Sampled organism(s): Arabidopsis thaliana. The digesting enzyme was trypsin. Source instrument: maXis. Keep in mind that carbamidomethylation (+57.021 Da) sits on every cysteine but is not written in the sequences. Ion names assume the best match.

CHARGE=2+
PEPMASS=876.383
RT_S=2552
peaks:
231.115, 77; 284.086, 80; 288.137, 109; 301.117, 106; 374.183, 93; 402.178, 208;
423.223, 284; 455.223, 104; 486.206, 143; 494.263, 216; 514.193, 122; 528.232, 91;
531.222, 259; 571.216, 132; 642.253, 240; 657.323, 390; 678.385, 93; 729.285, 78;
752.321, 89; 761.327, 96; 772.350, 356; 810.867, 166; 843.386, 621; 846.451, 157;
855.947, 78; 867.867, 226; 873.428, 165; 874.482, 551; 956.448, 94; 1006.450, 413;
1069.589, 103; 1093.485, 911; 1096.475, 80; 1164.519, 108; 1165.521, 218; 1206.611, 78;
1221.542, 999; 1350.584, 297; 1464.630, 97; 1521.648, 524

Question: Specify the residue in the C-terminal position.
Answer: Lysine (K)

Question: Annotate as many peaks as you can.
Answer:
- 423.22: y3
- 494.26: y4
- 657.32: y5
- 772.35: y6
- 843.39: y7
- 1006.45: y8
- 1093.49: y9
- 1164.52: y10
- 1221.54: y11
- 1350.58: y12
- 1464.63: y13
- 1521.65: y14
- 761.33: y14²⁺
- 810.87: y15²⁺
- 231.12: b2
- 288.14: b3
- 402.18: b4
- 531.22: b5
- 752.32: y14-H2O²⁺
- 514.19: b5-NH3
- 571.22: b6-NH3
- 642.25: b7-NH3
- 729.29: b8-NH3
- 374.18: a4
- 867.87: precursor-NH3²⁺

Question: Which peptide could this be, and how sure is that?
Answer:
- MVGNEGASYADYAFEK [0.99]

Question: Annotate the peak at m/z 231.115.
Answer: Ion b2 is the peak at m/z 231.115: the first 2 residues (MV), charge 1+.

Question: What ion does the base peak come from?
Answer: Ion y11 is the peak at m/z 1221.542: the last 11 residues (GASYADYAFEK), charge 1+.

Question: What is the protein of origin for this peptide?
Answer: Pentatricopeptide repeat-containing protein At3g02490, mitochondrial (C24_LOCUS22266, A0A5S9Y4W8), residues 492 to 507 (not unique: other genes encoding it, 2).